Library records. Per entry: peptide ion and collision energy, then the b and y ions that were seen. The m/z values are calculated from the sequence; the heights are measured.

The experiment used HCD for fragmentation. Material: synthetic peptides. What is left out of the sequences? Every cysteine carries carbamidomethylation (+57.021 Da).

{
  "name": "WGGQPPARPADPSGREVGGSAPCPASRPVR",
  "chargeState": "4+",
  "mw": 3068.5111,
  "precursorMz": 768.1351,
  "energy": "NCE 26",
  "peak_list": {"175.119": [2, "y1"], "244.108": [1, "b2"], "301.130": [1, "b3"], "371.240": [1, "y3"], "391.735": [1, "y7++"], "429.188": [1, "b4"], "520.277": [1, "y9++"], "646.331": [100, "y19+++"], "656.333": [1, "y13++"], "705.867": [1, "y14++"], "740.703": [1, "y22+++"], "765.882": [1, "b15++"], "770.388": [1, "y15++"], "830.403": [1, "b16++"], "965.807": [1, "b29+++"], "1015.993": [1, "b21++"], "1133.549": [21, "b11"]}
}

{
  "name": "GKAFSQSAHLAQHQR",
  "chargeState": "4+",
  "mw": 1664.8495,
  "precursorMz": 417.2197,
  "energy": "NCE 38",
  "peak_list": {"175.119": [79, "y1"], "186.124": [40, "b2"], "257.161": [12, "b3"], "303.178": [38, "y2"], "320.170": [12, "y5++"], "376.712": [11, "y6++"], "440.236": [34, "y3"], "445.241": [47, "y7++"], "480.760": [21, "y8++"], "524.276": [24, "y9++"], "568.295": [35, "y4"], "631.821": [21, "y11++"], "639.332": [100, "y5"], "752.416": [97, "y6"], "889.475": [28, "y7"], "960.512": [10, "y8"], "1047.544": [19, "y9"]}
}

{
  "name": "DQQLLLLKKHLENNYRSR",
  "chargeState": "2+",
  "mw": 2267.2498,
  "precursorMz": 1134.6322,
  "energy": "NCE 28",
  "peak_list": {"175.119": [4, "y1"], "262.151": [3, "y2"], "372.151": [2, "b3"], "485.235": [3, "b4"], "598.320": [4, "b5"], "695.358": [3, "y5"], "711.404": [2, "b6"], "722.892": [2, "y11++"], "779.434": [3, "y12++"], "809.401": [7, "y6"], "835.976": [5, "y13++"], "949.060": [3, "y15++"], "1047.576": [3, "b17++"], "1051.528": [3, "y8"], "1077.119": [100, "y17++"], "1080.678": [4, "b9"], "1188.587": [4, "y9"], "1316.682": [3, "y10"]}
}

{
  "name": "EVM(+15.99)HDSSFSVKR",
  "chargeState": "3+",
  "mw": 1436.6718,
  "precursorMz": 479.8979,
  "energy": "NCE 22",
  "peak_list": {"175.119": [9, "y1"], "201.645": [2, "y3++"], "229.118": [12, "b2"], "245.161": [17, "y4++"], "303.214": [11, "y2"], "318.695": [17, "y5++"], "358.139": [12, "b6++"], "362.211": [7, "y6++"], "376.154": [6, "b3"], "401.655": [2, "b7++"], "402.282": [18, "y3"], "405.727": [26, "y7++"], "463.241": [24, "y8++"], "489.314": [65, "y4"], "513.213": [3, "b4"], "518.706": [2, "b9++"], "531.770": [69, "y9++"], "605.288": [100, "y10++"], "628.240": [5, "b5"], "636.383": [14, "y5"], "654.822": [5, "y11++"], "715.272": [2, "b6"], "723.415": [3, "y6"], "802.304": [10, "b7"], "810.447": [2, "y7"], "925.474": [2, "y8"], "949.372": [2, "b8"], "1036.404": [2, "b9"]}
}

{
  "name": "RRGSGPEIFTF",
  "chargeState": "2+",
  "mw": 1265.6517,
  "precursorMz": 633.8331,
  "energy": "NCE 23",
  "peak_list": {"166.086": [18, "y1"], "267.134": [27, "y2"], "313.210": [12, "b2"], "370.694": [100, "b7++"], "414.202": [8, "y3"], "427.236": [26, "b8++"], "500.770": [60, "b9++"], "514.284": [6, "b5"], "551.294": [88, "b10++"], "740.380": [13, "b7"], "853.464": [7, "b8"], "954.457": [11, "y9"]}
}

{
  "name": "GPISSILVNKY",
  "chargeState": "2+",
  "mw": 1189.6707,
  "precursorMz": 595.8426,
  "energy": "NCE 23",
  "peak_list": {"155.081": [48, "b2"], "182.081": [28, "y1"], "268.166": [45, "b3"], "310.176": [22, "y2"], "355.198": [27, "b4"], "424.219": [64, "y3"], "442.230": [14, "b5"], "462.263": [1, "y8++"], "505.306": [30, "b10++"], "518.805": [5, "y9++"], "523.287": [51, "y4"], "555.314": [28, "b6"], "567.332": [14, "y10++"], "636.372": [56, "y5"], "668.398": [28, "b7"], "749.456": [36, "y6"], "767.466": [34, "b8"], "836.488": [39, "y7"], "881.509": [12, "b9"], "923.520": [100, "y8"], "1009.604": [17, "b10"], "1036.604": [20, "y9"]}
}

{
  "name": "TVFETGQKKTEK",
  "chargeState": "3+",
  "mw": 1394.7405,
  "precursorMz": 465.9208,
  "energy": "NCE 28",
  "peak_list": {"147.113": [5, "y1"], "201.123": [14, "b2"], "276.155": [1, "y2"], "377.203": [2, "y3"], "460.264": [18, "y8++"], "505.298": [3, "y4"], "524.785": [6, "y9++"], "598.320": [100, "y10++"], "647.854": [7, "y11++"], "818.473": [3, "y7"], "919.521": [6, "y8"]}
}

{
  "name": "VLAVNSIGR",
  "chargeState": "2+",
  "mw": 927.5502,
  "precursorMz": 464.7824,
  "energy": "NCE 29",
  "peak_list": {"175.119": [1, "y1"], "213.160": [33, "b2"], "232.140": [3, "y2"], "273.653": [1, "y5++"], "284.197": [15, "b3"], "323.188": [1, "y6++"], "345.224": [2, "y3"], "358.706": [1, "y7++"], "383.265": [1, "b4"], "415.248": [2, "y8++"], "432.257": [6, "y4"], "546.299": [32, "y5"], "645.368": [27, "y6"], "716.405": [100, "y7"], "829.489": [11, "y8"]}
}

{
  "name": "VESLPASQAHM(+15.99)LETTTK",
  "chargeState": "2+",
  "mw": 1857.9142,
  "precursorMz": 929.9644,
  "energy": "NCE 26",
  "peak_list": {"147.113": [1, "y1"], "229.118": [9, "b2"], "248.160": [5, "y2"], "316.150": [24, "b3"], "349.208": [3, "y3"], "429.234": [6, "b4"], "450.256": [10, "y4"], "579.298": [5, "y5"], "631.806": [2, "y11++"], "684.356": [7, "b7"], "692.383": [4, "y6"], "715.851": [100, "y13++"], "772.393": [10, "y14++"], "812.415": [1, "b8"], "815.909": [28, "y15++"], "839.418": [6, "y7"], "880.430": [3, "y16++"], "883.452": [3, "b9"], "976.477": [9, "y8"], "1020.511": [4, "b10"], "1047.514": [7, "y9"], "1167.546": [3, "b11"], "1175.573": [5, "y10"], "1262.604": [6, "y11"], "1333.642": [3, "y12"], "1409.673": [5, "b13"], "1430.694": [40, "y13"]}
}

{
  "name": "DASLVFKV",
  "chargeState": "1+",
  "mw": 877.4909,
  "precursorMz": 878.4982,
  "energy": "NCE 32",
  "peak_list": {"187.071": [17, "b2"], "246.181": [43, "y2"], "274.103": [100, "b3"], "387.187": [90, "b4"], "393.250": [41, "y3"], "486.256": [42, "b5"], "492.318": [11, "y4"]}
}